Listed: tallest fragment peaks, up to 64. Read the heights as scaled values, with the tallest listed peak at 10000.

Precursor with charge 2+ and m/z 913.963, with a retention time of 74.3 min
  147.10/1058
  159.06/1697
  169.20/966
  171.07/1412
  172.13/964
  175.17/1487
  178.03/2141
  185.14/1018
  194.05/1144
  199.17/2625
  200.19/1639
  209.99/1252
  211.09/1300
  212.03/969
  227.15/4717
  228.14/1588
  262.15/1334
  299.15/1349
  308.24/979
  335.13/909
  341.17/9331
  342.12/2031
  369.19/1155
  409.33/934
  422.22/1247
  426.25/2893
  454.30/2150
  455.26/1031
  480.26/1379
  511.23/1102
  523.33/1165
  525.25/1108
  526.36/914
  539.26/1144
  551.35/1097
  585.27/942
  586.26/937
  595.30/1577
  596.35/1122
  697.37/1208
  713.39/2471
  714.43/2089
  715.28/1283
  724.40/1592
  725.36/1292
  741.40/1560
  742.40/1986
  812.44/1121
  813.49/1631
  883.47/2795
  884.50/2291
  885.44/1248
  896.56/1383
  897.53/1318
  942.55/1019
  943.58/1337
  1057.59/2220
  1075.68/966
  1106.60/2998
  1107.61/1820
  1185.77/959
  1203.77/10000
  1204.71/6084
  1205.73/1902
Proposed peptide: AVPENLPPLTADFAEDK
Match probability: 85%
Formula: C82H127N19O28
Explained intensity: 25%
Cleavages seen: 8 of 16
Observed mass: 1825.911 Da
Peptide ends: one end was not made by the enzyme
Stretches of unproven order: A1-V2, P3-N5, P8-L9, T10-A11, D12-E15
Ion assignments:
147.10 → y1
262.15 → y2
724.40 → y6
896.56 → y8
1106.60 → y10
1203.77 → y11
171.07 → b2
511.23 → b5
369.19 → a4
1107.61 → y10 iso1
1204.71 → y11 iso1

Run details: Protease for the digest: trypsin. Fragmentation = HCD. The fragment scans are low resolution (about ±0.5 m/z).